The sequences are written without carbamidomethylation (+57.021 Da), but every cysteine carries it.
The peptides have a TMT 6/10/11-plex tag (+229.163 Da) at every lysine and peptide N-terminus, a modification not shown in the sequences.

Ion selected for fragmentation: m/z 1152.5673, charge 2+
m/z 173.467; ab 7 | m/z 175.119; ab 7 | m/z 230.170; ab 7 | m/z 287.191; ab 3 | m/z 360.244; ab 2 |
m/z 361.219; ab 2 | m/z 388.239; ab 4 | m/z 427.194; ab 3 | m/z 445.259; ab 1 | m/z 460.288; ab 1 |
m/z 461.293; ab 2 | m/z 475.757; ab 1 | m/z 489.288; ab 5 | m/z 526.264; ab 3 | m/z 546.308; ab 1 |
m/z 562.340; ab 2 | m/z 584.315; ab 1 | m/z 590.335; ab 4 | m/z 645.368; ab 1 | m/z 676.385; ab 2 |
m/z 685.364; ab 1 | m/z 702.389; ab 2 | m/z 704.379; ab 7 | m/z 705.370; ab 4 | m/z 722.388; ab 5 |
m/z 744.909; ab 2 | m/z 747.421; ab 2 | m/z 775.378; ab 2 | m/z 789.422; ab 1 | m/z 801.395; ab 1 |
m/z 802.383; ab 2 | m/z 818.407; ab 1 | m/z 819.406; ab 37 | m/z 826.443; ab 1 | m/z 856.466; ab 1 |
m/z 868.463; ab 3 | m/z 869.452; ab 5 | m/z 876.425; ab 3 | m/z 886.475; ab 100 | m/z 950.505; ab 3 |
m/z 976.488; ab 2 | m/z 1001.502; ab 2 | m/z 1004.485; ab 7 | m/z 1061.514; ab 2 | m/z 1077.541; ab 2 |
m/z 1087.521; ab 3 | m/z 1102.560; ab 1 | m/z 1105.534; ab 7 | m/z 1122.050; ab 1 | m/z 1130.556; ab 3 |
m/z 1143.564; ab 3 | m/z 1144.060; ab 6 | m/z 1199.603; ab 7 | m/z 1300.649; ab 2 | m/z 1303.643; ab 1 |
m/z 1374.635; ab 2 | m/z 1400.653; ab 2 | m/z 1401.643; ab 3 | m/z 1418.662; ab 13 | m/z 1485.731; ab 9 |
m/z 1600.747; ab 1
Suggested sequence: GTTTNN(deam)GQTPTDPSGGQVSVR (prob. 99%)
Modifications: deamidation on N6 | Chemical formula: C90[13C]4H155N28[15N]O38 | Monoisotopic mass: 2303.1192 Da | Explained intensity: 87% | Backbone bonds with an ion: 17 of 20 | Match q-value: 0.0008 | Protein's organism: Chaetomium thermophilum | Residues the ladder does not order: P10-T11, G16-Q17, S19-V20
Labelled peaks:
886.475 y9
819.406 b6
1418.662 b12
1485.731 y15
1199.603 y12
175.119 y1
704.379 b5
1004.485 b8
1105.534 b9
230.170 intact tag
1144.060 precursor-NH3 2+
869.452 y9-NH3
489.288 b3
590.335 b4
388.239 b2
868.463 y9-H2O
1143.564 precursor-H2O 2+
1401.643 b12-NH3
876.425 b7
526.264 PSGGQV internal
427.194 PSGGQ internal
287.191 b1
1087.521 b9-H2O
976.488 a8
702.389 y7
360.244 a2
1077.541 a9
461.293 a3
361.219 y3
1300.649 y13
1400.653 b12-H2O
802.383 b6-NH3
676.385 a5
562.340 a4
1001.502 y10
801.395 b6-H2O
645.368 y6
1303.643 b11
789.422 y8
460.288 y4
685.364 y7-NH3
1600.747 y16

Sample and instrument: Sample species: Thermochaetoides thermophila. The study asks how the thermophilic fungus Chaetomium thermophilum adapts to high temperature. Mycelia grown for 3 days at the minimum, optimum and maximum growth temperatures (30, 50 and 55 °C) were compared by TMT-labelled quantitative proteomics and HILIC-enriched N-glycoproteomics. Conditions of this sample: strain: CGMCC 3.17990; material: mycelium; medium: CCM medium; time: 3 days growth; temperature: 30, 50 and 55 °C mixed in one TMT set; fraction: 2. Digest: trypsin. Fragment spectra were generated by HCD and measured on Q Exactive Plus.